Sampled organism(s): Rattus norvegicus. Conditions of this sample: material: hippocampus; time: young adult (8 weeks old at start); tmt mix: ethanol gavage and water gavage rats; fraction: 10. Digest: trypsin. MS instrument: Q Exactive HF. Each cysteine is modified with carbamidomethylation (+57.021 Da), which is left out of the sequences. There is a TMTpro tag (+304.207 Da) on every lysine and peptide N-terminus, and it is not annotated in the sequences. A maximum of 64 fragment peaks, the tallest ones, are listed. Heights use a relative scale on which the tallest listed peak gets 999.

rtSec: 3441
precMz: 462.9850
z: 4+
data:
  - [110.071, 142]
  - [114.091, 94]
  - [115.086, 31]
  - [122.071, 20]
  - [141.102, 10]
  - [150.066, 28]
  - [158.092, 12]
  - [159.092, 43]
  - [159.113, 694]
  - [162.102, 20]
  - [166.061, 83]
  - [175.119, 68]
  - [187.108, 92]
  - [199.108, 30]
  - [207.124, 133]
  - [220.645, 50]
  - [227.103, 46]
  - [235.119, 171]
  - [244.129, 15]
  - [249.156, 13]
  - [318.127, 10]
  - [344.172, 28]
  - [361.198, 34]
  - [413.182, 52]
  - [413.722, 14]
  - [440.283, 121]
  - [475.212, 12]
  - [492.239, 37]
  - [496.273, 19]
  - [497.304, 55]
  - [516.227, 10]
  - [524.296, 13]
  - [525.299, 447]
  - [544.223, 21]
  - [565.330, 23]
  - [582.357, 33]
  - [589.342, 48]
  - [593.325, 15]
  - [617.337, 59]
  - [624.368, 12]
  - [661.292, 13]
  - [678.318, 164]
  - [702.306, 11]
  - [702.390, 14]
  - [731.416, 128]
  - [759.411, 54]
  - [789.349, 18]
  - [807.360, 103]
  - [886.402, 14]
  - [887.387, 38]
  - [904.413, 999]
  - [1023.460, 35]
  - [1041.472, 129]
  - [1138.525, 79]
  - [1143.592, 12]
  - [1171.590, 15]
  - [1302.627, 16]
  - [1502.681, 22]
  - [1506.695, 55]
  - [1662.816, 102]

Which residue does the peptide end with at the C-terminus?
Arginine (R).

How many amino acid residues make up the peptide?
A total of 12 residues.

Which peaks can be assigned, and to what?
y6 904.413; internal PH 235.119; y4 678.318; immonium H 110.071; internal PH-CO 207.124; y7 1041.472; y5 807.360; y8 1138.525; y1 175.119; internal PEW 413.182; internal PE 227.103; immonium W 159.092; y6-NH3 887.387; y3 492.239; y7-H2O 1023.460; y2 361.198; internal PE-CO 199.108; y2-NH3 344.172; internal PEWM 544.223; y5-H2O 789.349; y6-H2O 886.402; y4-NH3 661.292; y3-NH3 475.212; y1-NH3 158.092; internal WM 318.127

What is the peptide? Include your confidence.
SVGYPHPEWMWR
Confidence in the match: 99%